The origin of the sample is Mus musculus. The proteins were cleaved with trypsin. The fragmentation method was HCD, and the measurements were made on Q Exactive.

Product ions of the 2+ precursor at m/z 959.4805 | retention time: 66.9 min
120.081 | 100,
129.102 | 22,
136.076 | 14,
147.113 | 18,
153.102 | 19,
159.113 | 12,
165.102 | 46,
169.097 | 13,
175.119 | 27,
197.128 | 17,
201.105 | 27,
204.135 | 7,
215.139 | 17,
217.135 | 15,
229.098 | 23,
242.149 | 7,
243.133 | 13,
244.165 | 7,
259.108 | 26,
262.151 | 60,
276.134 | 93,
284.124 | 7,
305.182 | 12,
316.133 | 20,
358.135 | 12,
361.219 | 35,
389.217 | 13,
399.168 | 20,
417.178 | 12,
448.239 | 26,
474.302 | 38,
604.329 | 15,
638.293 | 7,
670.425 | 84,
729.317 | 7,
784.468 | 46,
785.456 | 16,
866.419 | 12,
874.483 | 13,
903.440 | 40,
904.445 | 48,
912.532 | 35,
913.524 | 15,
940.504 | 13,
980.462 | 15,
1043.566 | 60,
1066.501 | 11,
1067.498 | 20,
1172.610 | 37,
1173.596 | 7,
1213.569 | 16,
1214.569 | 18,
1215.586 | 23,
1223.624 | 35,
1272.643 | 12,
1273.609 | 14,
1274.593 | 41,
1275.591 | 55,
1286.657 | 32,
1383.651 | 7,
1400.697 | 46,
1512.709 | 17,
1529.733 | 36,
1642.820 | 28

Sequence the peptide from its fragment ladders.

Taking the precursor at m/z 959.4805 with its charge of 2+, we get a neutral mass of 1916.946 Da.

Reading from the C-terminal end, the y series starts at water plus a proton (19.018):
y1 175.119: +156.101 = R
y2 262.151: +87.032 = S
y3 361.219: +99.068 = V
y4 474.302: +113.083 = L/I
y6 670.425: +196.123 = a gap, perhaps P + V
y7 784.468: +114.043 = N
y8 912.532: +128.064 = Q
y9 1043.566: +131.034 = M
y10 1172.610: +129.044 = E
y11 1286.657: +114.047 = N
y12 1400.697: +114.040 = N
y13 1529.733: +129.036 = E
y14 1642.820: +113.087 = L/I
Interval from the last y ion to the full peptide (MH+): 275.13 = a gap, perhaps F + Q, or K + M(+15.99)

b series read N-terminus first; origin at a proton (1.007):
b2 276.134: +275.127 = a gap, perhaps F + Q, or K + M(+15.99)
b3 389.217: +113.083 = L/I

Reading, N- to C-terminus: (275.127 Da)LENNEMQN(196.123 Da)LVSR (unresolved stretches are given as masses). Any L could be I.

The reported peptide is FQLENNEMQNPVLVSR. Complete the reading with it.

FQ weighs 275.127, for the gap of 275.127.
PV weighs 196.121, for the gap of 196.123.
Total: 1916.941 Da calculated, 1916.946 Da from the precursor.

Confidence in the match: secure, 99%
What each peak is: {"imm(F)": 120.08, "y1": 175.12, "internal-PV": 197.13, "internal-LE-28": 215.14, "internal-QL": 242.15, "internal-LE": 243.13, "b2-17": 259.11, "y2": 262.15, "b2": 276.13, "internal-ENN": 358.14, "y3": 361.22, "b3": 389.22, "y4": 474.30, "y6": 670.43, "b6-17": 729.32, "y7": 784.47, "y8": 912.53, "y9": 1043.57, "y10": 1172.61, "y11": 1286.66, "y12": 1400.70, "y13-17": 1512.71, "y13": 1529.73, "y14": 1642.82}